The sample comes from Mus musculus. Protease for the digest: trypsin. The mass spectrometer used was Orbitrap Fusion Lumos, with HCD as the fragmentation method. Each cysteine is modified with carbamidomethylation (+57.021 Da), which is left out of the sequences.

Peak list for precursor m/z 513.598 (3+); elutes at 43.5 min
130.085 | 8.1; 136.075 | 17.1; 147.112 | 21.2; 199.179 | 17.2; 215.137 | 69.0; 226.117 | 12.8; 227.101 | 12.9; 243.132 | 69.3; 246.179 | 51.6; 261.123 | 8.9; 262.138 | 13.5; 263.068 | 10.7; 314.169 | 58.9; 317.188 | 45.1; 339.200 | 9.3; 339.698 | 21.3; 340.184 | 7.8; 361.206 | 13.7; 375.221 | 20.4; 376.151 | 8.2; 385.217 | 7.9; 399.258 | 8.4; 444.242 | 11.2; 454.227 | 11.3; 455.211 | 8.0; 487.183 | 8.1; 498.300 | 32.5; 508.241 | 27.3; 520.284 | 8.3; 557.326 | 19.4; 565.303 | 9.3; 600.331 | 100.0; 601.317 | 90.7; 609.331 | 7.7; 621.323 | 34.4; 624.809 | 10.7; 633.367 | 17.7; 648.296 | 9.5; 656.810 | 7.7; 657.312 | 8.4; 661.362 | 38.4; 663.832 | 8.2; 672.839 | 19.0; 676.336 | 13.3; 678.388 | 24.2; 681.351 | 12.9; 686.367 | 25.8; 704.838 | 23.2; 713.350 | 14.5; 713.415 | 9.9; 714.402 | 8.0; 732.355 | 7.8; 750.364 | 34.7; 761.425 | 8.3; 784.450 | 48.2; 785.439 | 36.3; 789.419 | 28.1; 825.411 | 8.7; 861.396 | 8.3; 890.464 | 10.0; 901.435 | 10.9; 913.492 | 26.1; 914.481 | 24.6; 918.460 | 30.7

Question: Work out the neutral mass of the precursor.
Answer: That works out to 1537.772 Da: (m/z − 1.00728) × 3.

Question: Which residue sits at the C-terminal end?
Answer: Lysine (K)

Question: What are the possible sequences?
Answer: LLRDYQELM[Oxidation]N[Deamidated]VK
Conf.: 99%

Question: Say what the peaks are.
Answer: 246.179: y2 | 661.362: b5 | 750.364: y6 | 621.323: y5 | 498.300: b4 | 918.460: b7 | 789.419: b6 | 508.241: y4 | 686.367: y6-64 | 704.838: y11-17^2 | 147.112: y1 | 557.326: y5-64 | 633.367: a5 | 199.179: a2 | 136.075: imm Y | 713.350: y11^2 | 361.206: y3 | 681.351: y11-64^2 | 444.242: y4-64 | 901.435: b7-17 | 624.809: y10-64^2 | 890.464: a7 | 648.296: y10-17^2 | 657.312: y10^2 isotope | 861.396: y7-17 | 761.425: a6 | 376.151: internal-LM[Oxidation]N[Deamidated] | 130.085: y1-17 | 385.217: internal-LRD | 732.355: y6-18 | 656.810: y10^2

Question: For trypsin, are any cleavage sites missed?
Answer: 1 missed: after R3.

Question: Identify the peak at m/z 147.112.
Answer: m/z 147.112 is y1: the last residue (K), charge 1+.